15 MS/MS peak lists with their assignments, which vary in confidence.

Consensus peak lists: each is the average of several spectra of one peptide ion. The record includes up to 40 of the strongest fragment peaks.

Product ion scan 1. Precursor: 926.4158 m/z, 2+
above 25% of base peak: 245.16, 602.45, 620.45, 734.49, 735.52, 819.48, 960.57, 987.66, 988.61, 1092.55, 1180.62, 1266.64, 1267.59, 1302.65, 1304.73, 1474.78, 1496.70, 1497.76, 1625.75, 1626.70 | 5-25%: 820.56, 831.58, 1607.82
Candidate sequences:
#1 LLEDDSSDQDDPLYAR, very likely
Protein: Poly [ADP-ribose] polymerase 2 (PARP2, O50017)
Fragment annotation: y_6 734.49, y_6 13C 735.52, y_7-H2O 831.58, y_9 1092.55, y_11 1266.64, y_11 13C 1267.59, y_13 1496.70, y_13 13C 1497.76, y_14-H2O 1607.82, y_14 1625.75, y_14 13C 1626.70

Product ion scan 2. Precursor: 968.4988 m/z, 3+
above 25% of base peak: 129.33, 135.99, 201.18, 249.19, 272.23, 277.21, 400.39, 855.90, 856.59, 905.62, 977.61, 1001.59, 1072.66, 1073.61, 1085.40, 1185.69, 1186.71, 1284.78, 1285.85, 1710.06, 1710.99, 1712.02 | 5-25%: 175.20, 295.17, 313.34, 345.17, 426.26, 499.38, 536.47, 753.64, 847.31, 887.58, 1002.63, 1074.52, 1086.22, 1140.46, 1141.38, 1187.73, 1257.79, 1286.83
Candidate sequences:
#1 LYLSEQTDGSVPN[+0.9840]TLVIANC[+57.0215]EVVKPR, likely
#2 LYLSEQTDGSVPNTLVIAN[+0.9840]C[+57.0215]EVVKPR, long shot
Fragment annotation for the leading candidate: immonium Y 135.99, y_1 175.20, a_2 249.19, y_2 272.23, b_2 277.21, y_3 400.39, y_4 499.38, y_15-H2O^2 847.31, y_15^2 855.90, y_7 887.58, y_16^2 905.62, y_18^2 977.61, y_8 1001.59, y_8 13C 1002.63, y_9 1072.66, y_9 13C 1073.61, y_20^2 1085.40, y_10 1185.69, y_10 13C 1186.71, y_23^2 1257.79, y_11 1284.78, y_11 13C 1285.85, y_15 1710.99, y_15 13C 1712.02

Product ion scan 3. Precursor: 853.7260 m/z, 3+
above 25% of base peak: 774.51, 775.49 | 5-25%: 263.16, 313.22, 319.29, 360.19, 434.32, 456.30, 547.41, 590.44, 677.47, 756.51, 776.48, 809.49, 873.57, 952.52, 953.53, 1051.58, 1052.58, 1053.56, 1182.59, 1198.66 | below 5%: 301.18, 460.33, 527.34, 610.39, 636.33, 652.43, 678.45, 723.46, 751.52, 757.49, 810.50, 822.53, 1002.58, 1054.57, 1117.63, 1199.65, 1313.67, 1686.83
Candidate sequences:
#1 N[+0.9840]NAGFPHNVVFDEDEVPSGVDATK, likely
#2 NN[+0.9840]AGFPHNVVFDEDEVPSGVDATK, long shot
#3 NNAGFPHN[+0.9840]VVFDEDEVPSGVDATK, long shot
Fragment annotation for the leading candidate: b_3 301.18, y_3 319.29, y_4 434.32, y_6 590.44, y_7 677.47, y_7 13C 678.45, y_8-H2O 756.51, y_8 774.51, y_8 13C 775.49, y_9 873.57, b_9 952.52, b_9 13C 953.53, y_10 1002.58, b_10 1051.58, b_10 13C 1052.58, y_11 1117.63, b_11 1198.66, b_11 13C 1199.65, b_12 1313.67, b_15 1686.83

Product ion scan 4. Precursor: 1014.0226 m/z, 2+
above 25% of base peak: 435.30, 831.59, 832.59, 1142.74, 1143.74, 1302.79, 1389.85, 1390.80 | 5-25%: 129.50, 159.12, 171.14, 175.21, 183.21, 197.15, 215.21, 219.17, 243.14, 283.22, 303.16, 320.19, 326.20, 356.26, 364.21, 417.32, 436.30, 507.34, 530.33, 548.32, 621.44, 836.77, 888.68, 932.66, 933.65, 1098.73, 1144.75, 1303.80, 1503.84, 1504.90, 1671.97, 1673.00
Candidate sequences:
#1 LGANPANSC[+57.0215]PLTPLGFLER, near certain
Fragment annotation: b_2 171.14, y_1 175.21, b_4 356.26, y_3 417.32, b_5-H2O 435.30, b_6-NH3 507.34, y_5 or b_7-NH3 621.44, y_7 831.59, y_7 13C 832.59, y_15^2 836.77, y_8 932.66, y_8 13C 933.65, y_10 1142.74, y_10 13C 1143.74, y_11 1302.79, y_11 13C 1303.80, y_12 1389.85, y_12 13C 1390.80, y_13 1503.84, y_13 13C 1504.90, y_15 1671.97, y_15 13C 1673.00

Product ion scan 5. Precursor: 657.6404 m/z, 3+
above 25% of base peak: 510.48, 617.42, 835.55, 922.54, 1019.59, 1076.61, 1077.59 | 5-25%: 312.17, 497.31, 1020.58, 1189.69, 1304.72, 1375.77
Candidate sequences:
#1 N[+0.9840]GIYM[+15.9949]ADIGPSFAAHAYR, very likely
Fragment annotation: y_9^2 510.48, y_5 617.42, y_7 835.55, y_8 922.54, y_9 1019.59, y_9 13C 1020.58, y_10 1076.61, y_10 13C 1077.59, y_11 1189.69, y_12 1304.72, y_13 1375.77

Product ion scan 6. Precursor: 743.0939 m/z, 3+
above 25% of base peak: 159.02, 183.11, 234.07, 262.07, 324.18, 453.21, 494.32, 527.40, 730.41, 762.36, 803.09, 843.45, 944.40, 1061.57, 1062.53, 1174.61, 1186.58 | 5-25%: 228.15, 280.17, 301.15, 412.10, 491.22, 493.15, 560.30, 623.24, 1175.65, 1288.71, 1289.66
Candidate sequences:
#1 NFM[+15.9949]TLPNIKVPLILGIWGGK, very likely
Protein: Ribulose bisphosphate carboxylase/oxygenase activase, chloroplastic (RCA1, Q9ZT00)
Fragment annotation: immonium W 159.02, a_2 234.07, b_2 262.07, b_4-NH3 493.15, y_10^2 527.40, y_5 560.30, b_5 623.24, y_7 730.41, y_15^2 803.09, y_8 843.45, b_10 1174.61, b_10 13C 1175.65

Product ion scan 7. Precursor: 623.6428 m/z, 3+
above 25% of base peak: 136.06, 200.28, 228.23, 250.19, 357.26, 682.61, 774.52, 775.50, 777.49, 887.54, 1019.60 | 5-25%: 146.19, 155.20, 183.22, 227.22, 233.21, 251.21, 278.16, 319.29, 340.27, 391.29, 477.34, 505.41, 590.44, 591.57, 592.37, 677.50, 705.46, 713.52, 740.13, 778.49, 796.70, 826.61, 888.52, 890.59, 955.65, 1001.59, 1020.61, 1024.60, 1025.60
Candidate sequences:
#1 NYLDPELHLPTAADSGR, near certain
Fragment annotation: immonium Y 136.06, a_2 250.19, b_2 278.16, y_3 319.29, b_3 391.29, y_5 505.41, y_7 677.50, y_13^2 682.61, y_14^2 740.13, y_8 774.52, y_8 13C 775.50, y_15^2 796.70, y_9 887.54, y_9 13C 888.52, y_10 1024.60, y_10 13C 1025.60

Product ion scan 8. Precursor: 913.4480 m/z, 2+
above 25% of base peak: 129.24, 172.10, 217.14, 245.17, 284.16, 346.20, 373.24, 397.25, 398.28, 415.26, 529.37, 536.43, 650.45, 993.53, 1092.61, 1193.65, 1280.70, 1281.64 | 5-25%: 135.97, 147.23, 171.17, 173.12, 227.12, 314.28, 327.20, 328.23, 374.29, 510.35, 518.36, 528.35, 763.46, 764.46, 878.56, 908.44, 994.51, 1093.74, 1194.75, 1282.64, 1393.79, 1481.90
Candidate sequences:
#1 MLTSISTVDDLNYPEK, near certain
Fragment annotation: y_1-H2O 129.24, y_1 147.23, a_2 217.14, b_2-H2O 227.12, b_2 245.17, b_3 346.20, y_3 373.24, y_3 13C 374.29, b_4-H2O 415.26, a_5 or y_4-H2O 518.36, b_5-H2O 528.35, y_4 536.43, y_5 650.45, y_6 763.46, y_7 878.56, y_8 993.53, y_8 13C 994.51, y_9 1092.61, y_9 13C 1093.74, y_10 1193.65, y_10 13C 1194.75, y_11 1280.70, y_11 13C 1281.64, y_12 1393.79

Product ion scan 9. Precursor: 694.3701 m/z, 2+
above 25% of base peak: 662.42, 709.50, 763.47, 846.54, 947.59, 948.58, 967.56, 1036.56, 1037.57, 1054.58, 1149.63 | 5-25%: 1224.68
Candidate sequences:
#1 QAAGLTHTFGSIGK, toss-up
Fragment annotation: y_7 709.50, y_8 846.54, y_9 947.59, y_9 13C 948.58, b_13-NH3 1224.68

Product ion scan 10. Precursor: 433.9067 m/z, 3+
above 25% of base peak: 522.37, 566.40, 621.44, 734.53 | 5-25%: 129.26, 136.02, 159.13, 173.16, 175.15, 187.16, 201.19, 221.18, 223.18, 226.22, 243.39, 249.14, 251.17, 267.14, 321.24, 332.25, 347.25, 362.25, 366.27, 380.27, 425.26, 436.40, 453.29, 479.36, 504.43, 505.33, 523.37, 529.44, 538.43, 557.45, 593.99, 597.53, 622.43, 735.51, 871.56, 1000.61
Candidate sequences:
#1 LSVEHIVPSYR, near certain
Fragment annotation: immonium Y 136.02, a_2 173.16, y_1 175.15, b_2 201.19, y_2-NH3 321.24, y_3 425.26, y_7^2 436.40, y_4-H2O 504.43, y_4-NH3 505.33, y_4 522.37, y_4 13C 523.37, b_5 566.40, y_10^2 593.99, y_5 621.44, y_5 13C 622.43, y_6 734.53, y_6 13C 735.51, y_7 871.56, y_8 1000.61

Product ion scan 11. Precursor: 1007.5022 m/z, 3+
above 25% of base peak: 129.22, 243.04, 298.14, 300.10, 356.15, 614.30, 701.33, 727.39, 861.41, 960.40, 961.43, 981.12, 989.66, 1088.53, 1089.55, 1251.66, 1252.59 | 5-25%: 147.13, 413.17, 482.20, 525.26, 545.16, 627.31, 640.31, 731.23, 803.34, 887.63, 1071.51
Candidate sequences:
#1 LELAEVFLQPDTGEVQYQVC[+57.0215]SPEALGK, very likely
Fragment annotation: y_1 147.13, b_2 243.04, y_3-NH3 300.10, b_3 356.15, y_10^2 545.16, y_6 614.30, a_6 627.31, y_7 701.33, y_13-NH3^2 or y_13-H2O^2 731.23, y_8 861.41, y_9 960.40, y_9 13C 961.43, y_18^2 989.66, y_10-NH3 or b_19-H2O^2 1071.51, y_10 1088.53, y_10 13C 1089.55, y_11 1251.66

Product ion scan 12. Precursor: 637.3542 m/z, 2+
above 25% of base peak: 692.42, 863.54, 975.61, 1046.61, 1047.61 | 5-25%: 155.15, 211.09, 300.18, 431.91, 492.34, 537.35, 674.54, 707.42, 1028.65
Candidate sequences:
#1 NIAIVAHVDHGK, very likely
Fragment annotation: b_2-NH3 211.09, y_8^2 431.91, y_5-H2O 537.35, y_6-H2O 674.54, y_6 692.42, y_9 975.61, y_10-H2O 1028.65, y_10 1046.61, y_10 13C 1047.61

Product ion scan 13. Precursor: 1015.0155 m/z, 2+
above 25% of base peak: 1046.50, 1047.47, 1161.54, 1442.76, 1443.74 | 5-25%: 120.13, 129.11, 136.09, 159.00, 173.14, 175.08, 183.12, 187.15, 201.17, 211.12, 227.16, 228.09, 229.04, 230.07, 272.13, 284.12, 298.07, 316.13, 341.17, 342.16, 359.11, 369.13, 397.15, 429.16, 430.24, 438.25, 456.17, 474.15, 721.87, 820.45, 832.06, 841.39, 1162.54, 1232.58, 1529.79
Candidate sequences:
#1 LDLSASPLADPEAATFASPR, near certain
Fragment annotation: immonium F 120.13, y_1 175.08, a_2 201.17, b_2-H2O 211.12, b_2 229.04, y_2 272.13, y_3-H2O 341.17, y_3 359.11, b_4 429.16, y_4 430.24, y_14^2 721.87, y_8 820.45, y_10 1046.50, y_10 13C 1047.47, y_11 1161.54, y_11 13C 1162.54, y_12 1232.58, y_14 1442.76, y_14 13C 1443.74, y_15 1529.79

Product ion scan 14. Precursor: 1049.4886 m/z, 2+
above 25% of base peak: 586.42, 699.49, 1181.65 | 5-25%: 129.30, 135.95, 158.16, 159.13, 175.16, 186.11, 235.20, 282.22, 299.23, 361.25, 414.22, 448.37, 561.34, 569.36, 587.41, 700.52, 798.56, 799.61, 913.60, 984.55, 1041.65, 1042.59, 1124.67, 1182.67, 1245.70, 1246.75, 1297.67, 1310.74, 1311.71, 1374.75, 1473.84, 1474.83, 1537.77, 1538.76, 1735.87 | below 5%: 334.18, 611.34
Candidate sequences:
#1 NAIDFYEGM[+15.9949]GADVLPQWR, near certain
Fragment annotation: a_2 or y_1-NH3 158.16, y_1 175.16, b_2 186.11, b_3-NH3 282.22, b_3 299.23, y_2 361.25, b_4 414.22, b_5 561.34, y_4-NH3 569.36, y_4 586.42, y_4 13C 587.41, y_5 699.49, y_5 13C 700.52, y_6 798.56, y_6 13C 799.61, y_7 913.60, y_8 984.55, y_9 1041.65, y_9 13C 1042.59, y_11 1245.70, y_11 13C 1246.75, y_12 1374.75, y_13 1537.77, y_13 13C 1538.76

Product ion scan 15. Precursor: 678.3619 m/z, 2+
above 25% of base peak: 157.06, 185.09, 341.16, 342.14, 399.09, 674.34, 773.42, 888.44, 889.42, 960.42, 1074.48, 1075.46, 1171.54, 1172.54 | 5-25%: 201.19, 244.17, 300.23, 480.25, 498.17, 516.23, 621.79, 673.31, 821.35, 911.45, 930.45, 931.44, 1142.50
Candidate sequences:
#1 LAPDADVDAIISR, near certain
Fragment annotation: a_2 157.06, b_2 185.09, y_2-H2O 244.17, y_9^2 480.25, y_12^2 621.79, y_6 674.34, y_7 773.42, y_8 888.44, y_8 13C 889.42, y_10 1074.48, y_10 13C 1075.46, y_11 1171.54, y_11 13C 1172.54

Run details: The sample is from Zea mays. Precursor fragmentation: HCD. MS2 resolution: low (0.5 m/z tolerance).